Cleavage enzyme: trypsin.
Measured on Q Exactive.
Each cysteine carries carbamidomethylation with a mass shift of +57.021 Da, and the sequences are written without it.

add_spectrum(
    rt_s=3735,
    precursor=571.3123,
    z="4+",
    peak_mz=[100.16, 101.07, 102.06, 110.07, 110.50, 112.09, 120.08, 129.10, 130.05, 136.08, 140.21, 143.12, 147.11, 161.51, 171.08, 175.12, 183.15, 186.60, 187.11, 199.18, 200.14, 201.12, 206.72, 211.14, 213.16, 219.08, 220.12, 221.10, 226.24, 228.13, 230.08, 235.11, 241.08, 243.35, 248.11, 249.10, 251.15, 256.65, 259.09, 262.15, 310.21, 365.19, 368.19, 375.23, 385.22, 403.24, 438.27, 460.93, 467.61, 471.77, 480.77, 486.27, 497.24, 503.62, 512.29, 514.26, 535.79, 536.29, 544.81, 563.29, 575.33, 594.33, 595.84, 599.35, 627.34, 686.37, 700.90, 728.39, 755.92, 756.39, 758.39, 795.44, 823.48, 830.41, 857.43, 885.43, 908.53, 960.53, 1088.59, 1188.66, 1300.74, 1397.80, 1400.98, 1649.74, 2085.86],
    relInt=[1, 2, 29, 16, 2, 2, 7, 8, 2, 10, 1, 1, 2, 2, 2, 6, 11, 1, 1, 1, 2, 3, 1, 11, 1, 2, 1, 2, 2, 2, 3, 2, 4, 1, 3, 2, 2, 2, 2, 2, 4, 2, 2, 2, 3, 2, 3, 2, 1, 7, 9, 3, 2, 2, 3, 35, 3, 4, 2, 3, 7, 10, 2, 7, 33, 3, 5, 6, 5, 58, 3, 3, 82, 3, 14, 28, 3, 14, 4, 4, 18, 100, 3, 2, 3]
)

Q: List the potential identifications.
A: RVEELEEPLVQHPTLHISR
Reliability: confident, 99%

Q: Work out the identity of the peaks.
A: 101.07 [imm Q], 102.06 [imm E], 110.07 [imm H], 112.09 [imm R-NH3], 120.08 [b2-NH3^2], 175.12 [y1], 183.15 [internal-PL-CO], 200.14 [internal-VQ-CO], 201.12 [internal-IS], 211.14 [internal-PL], 213.16 [internal-LV], 228.13 [internal-VQ], 241.08 [internal-EE-H2O], 251.15 [internal-LH], 256.65 [y4^2], 259.09 [internal-EE], 262.15 [y2], 310.21 [internal-PLV], 365.19 [internal-VQH], 368.19 [b3-NH3], 375.23 [y3], 385.22 [b3], 403.24 [y7-H2O^2], 438.27 [internal-PLVQ], 471.77 [y8-H2O^2], 480.77 [y8^2], 486.27 [a4], 497.24 [b4-NH3], 512.29 [y4], 514.26 [b4], 535.79 [y9-H2O^2], 536.29 [y9-NH3^2], 575.33 [internal-PLVQH], 594.33 [y10^2], 599.35 [a5], 627.34 [b5], 728.39 [a6], 756.39 [b6], 823.48 [y7], 857.43 [a7], 885.43 [b7], 960.53 [y8], 1088.59 [y9], 1300.74 [y11], 1397.80 [y12]